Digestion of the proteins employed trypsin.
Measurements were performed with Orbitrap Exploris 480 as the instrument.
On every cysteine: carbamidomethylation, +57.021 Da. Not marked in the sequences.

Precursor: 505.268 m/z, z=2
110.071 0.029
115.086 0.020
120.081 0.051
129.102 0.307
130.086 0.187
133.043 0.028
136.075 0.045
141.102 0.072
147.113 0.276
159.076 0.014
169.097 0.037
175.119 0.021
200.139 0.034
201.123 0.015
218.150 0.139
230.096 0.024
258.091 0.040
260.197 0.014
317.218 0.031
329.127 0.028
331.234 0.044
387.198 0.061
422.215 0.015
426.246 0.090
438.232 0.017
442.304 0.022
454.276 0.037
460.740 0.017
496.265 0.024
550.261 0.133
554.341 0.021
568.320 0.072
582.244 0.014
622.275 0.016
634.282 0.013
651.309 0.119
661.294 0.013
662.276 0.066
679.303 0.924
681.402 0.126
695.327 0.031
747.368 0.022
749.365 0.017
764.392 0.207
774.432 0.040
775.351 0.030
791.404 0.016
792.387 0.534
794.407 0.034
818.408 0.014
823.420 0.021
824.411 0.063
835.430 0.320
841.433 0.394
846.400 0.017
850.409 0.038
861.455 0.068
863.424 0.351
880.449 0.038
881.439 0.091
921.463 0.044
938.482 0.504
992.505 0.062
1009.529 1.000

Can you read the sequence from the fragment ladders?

Converting the precursor at m/z 505.268 (2+) to neutral mass gives 1008.521 Da.

The y ions, taken from the C-terminus, build up from water plus a proton (19.018):
y1 147.113: +128.095 = K
y2 218.150: +71.037 = A
y3 331.234: +113.084 = L/I
Gap from the last y ion to MH+: 678.29 = unidentified residues

From the N-terminus, the b series, with one proton (1.007) as its origin:
b(n) 387.198: +386.191 = unidentified residues
b(n) 550.261: +163.063 = Y
b(n) 679.303: +129.042 = E
b(n) 792.387: +113.084 = L/I
b(n) 863.424: +71.037 = A
From the last b ion up to MH+ less water: 128.09 = K

These steps get as far as {386.191}YELAK, leaving the gaps open. L stands for leucine or isoleucine, which have the same mass.

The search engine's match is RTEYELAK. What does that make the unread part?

386.191 = RTE (calculated 386.191)
The peptide's calculated mass is 1008.524 Da.

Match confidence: 99%
Matched peaks: {"y(1)-H2O": 129.102, "y(1)-NH3": 130.086, "Imm-Y": 136.075, "y(1)": 147.113, "y(2)-H2O": 200.139, "y(2)-NH3": 201.123, "y(2)": 218.150, "y(3)": 331.234, "b(3)": 387.198, "parent-H2O++": 496.265, "b(4)": 550.261, "a(5)": 651.309, "b(5)-H2O": 661.294, "b(5)-NH3": 662.276, "b(5)": 679.303, "a(6)": 764.392, "b(6)": 792.387, "a(7)": 835.430, "b(7)-NH3": 846.400, "b(7)": 863.424, "parent": 1009.529}